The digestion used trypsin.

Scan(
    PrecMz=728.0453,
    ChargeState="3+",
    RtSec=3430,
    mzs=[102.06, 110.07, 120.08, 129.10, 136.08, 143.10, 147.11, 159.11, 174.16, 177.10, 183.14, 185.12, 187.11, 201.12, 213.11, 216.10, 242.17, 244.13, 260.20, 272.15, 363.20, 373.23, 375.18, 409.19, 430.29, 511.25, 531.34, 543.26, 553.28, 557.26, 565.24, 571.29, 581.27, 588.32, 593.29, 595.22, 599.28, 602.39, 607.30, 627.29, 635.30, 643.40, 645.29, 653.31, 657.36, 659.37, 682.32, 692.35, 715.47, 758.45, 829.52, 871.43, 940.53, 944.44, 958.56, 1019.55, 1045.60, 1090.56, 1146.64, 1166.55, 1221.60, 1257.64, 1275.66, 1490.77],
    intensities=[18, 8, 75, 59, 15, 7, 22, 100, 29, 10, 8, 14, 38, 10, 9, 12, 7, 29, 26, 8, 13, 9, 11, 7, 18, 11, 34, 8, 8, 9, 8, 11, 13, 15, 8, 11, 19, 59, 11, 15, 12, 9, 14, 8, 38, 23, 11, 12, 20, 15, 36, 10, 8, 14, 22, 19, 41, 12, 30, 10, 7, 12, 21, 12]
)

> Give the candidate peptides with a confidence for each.
  SVGFSTLSQETSENLATGILK [confident, 99%]

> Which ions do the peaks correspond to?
[(102.06, "imm(E)"), (120.08, "imm(F)"), (147.11, "y(1)"), (159.11, "a(2)"), (201.12, "internal-LS"), (216.10, "internal-SQ"), (244.13, "b(3)"), (260.20, "y(2)"), (531.34, "y(5)"), (602.39, "y(6)"), (692.35, "b(7)"), (715.47, "y(7)"), (829.52, "y(8)"), (958.56, "y(9)"), (1045.60, "y(10)"), (1146.64, "y(11)"), (1275.66, "y(12)"), (1490.77, "y(14)")]

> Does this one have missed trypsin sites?
None were missed.

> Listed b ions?
b3 and b7.

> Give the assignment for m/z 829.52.
The peak at m/z 829.52 is y(8): the last 8 residues (NLATGILK), charge 1+.

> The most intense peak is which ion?
The identity of the m/z 159.11 peak is a(2): the first 2 residues (SV), charge 1+, minus CO.